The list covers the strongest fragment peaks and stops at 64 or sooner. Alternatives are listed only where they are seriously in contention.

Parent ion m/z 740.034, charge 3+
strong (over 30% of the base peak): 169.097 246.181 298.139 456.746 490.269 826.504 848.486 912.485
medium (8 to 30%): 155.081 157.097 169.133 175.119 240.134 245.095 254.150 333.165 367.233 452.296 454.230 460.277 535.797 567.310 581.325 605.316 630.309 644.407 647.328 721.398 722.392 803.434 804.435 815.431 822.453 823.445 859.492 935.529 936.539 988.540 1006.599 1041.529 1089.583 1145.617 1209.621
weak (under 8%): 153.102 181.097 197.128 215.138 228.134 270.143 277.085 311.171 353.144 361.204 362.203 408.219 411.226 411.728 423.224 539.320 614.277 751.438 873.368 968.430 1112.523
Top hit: EKATSDDGSIGSPM[Oxidation]PGVIVDVK
P(correct): 0.60
Measured neutral mass: 2217.080 Da
Fragment assignments: 240.134: b2-H2O, 246.181: y2, 311.171: b3-H2O, 460.277: y4, 535.797: y10++, 614.277: b6-H2O, 826.504: y8, 1006.599: y10-CH4SO

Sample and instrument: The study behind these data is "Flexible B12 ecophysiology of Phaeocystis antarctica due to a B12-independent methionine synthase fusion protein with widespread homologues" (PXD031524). Source organism: Phaeocystis antarctica. Proteolysis: trypsin. Mass spectrometer used: Q Exactive.